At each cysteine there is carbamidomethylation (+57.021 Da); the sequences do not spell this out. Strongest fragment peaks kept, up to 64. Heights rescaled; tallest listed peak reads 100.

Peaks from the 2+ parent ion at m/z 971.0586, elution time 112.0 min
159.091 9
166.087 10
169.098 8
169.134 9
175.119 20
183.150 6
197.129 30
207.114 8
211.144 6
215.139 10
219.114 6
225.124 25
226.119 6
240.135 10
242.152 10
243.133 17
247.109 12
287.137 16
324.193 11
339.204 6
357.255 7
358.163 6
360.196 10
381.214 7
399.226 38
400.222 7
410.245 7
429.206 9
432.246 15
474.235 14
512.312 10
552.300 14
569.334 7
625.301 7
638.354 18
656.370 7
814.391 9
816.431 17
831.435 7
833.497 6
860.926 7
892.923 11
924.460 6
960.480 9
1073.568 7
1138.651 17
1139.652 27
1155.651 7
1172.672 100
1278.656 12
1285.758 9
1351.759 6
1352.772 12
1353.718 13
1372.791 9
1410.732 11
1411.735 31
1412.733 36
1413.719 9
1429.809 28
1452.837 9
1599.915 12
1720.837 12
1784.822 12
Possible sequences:
1. [Acetyl]-LSVGLGSIPELSFNKPIK (0.85)
Calculated mass: 1940.0983 Da; Error: +2.3 ppm; Share of listed intensity explained: 38%; Backbone bonds with an ion: 9 of 17; Protein match: Uncharacterized protein (A0A8R2AQY1); Observed mass: 1940.103 Da; Order taken from the database: L1-S2, P9-L11, S12-K15, P16-K18
Interpreted peaks:
m/z 215.139: a2
m/z 225.124: b2-18
m/z 243.133: b2
m/z 324.193: b3-18
m/z 357.255: y3
m/z 381.214: b4-18
m/z 399.226: b4
m/z 512.312: b5
m/z 569.334: b6
m/z 638.354: b7-18
m/z 656.370: b7
m/z 833.497: y7
m/z 1155.651: y10-17
m/z 1172.672: y10
m/z 1285.758: y11
m/z 1372.791: y12
m/z 1429.809: y13
m/z 1599.915: y15

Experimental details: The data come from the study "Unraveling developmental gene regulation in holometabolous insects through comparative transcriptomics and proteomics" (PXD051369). The material is from Bombyx mori. Sample conditions: material: whole animal; time: pupa, day 3 post-pupation; stage: pupa. Digestion of the proteins employed trypsin. The peptide ions were fragmented by HCD; the mass spectrometer was Orbitrap Exploris 480.